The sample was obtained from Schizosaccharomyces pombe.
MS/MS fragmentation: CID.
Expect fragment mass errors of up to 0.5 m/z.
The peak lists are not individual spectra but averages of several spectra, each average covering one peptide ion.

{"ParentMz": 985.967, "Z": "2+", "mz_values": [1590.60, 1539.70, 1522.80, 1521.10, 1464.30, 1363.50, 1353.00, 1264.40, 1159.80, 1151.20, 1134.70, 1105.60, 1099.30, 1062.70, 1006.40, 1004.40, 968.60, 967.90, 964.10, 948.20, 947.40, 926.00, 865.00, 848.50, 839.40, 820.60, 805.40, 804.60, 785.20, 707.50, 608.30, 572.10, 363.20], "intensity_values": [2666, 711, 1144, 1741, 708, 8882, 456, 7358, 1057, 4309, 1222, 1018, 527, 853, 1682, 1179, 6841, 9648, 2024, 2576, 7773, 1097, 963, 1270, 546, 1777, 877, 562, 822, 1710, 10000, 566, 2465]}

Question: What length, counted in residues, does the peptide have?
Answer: Length: 18 residues.

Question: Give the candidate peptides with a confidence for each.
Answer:
  C(pyrocam)VTQFDNVGFLVGTSSTR, 99%

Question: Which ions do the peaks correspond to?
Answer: 363.20: y3; 608.30: y6; 707.50: y7; 820.60: y8; 967.90: y9; 865.00: y16^2+; 848.50: b7; 947.40: b8; 1004.40: b9; 1151.20: b10; 1264.40: b11; 1363.50: b12; 1006.40: y10-18; 1105.60: y11-18; 805.40: y15-18^2+; 1590.60: b15-18